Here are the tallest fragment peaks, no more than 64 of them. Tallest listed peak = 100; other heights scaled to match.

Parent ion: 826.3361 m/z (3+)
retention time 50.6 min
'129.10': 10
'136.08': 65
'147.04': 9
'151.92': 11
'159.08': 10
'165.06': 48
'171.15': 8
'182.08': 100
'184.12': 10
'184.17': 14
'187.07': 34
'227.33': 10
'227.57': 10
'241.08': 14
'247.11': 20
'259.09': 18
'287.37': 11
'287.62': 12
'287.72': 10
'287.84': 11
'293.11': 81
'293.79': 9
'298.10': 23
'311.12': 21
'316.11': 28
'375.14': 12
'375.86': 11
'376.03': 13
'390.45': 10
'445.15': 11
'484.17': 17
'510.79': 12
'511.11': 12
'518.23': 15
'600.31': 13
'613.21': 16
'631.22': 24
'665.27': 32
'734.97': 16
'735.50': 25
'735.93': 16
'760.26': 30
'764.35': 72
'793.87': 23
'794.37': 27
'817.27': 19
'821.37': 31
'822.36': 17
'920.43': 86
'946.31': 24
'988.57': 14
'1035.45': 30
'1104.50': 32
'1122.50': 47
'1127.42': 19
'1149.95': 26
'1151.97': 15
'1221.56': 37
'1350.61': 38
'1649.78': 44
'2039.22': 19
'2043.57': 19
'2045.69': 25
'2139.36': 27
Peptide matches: {"KDYEEVGVDSVEGEGEEEGEEY": "90%"}
Modifications: none
Formula: C103H149N23O48
Precursor mass error: -2.4 ppm
Bonds covered: 10 of 21
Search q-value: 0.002
Peak assignments: 136.08 [immonium Y], 159.08 [int(EG-CO)], 182.08 [y1], 187.07 [int(EG)], 241.08 [int(EE-H2O)], 259.09 [int(EE)], 293.11 [y2-H2O], 298.10 [int(EGE-H2O)], 311.12 [y2], 316.11 [int(EGE)], 445.15 [int(EGEE)], 518.23 [b9²⁺], 665.27 [b5], 764.35 [b6], 821.37 [b7], 920.43 [b8], 1035.45 [b9], 1104.50 [b10-H2O], 1122.50 [b10], 1127.42 [y10], 1221.56 [b11], 1350.61 [b12]

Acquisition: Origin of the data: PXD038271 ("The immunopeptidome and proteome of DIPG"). The sample is from Homo sapiens. Recorded for this sample: strain: SU-DIPG38; material: cultured cells; health: diffuse intrinsic pontine glioma; medium: tumor stem medium; extract: HLA-A2 peptide pull-down (BB7.2); method: Q Exactive Plus, nanoLC-MS/MS DDA. Sample preparation did not include digestion with a protease.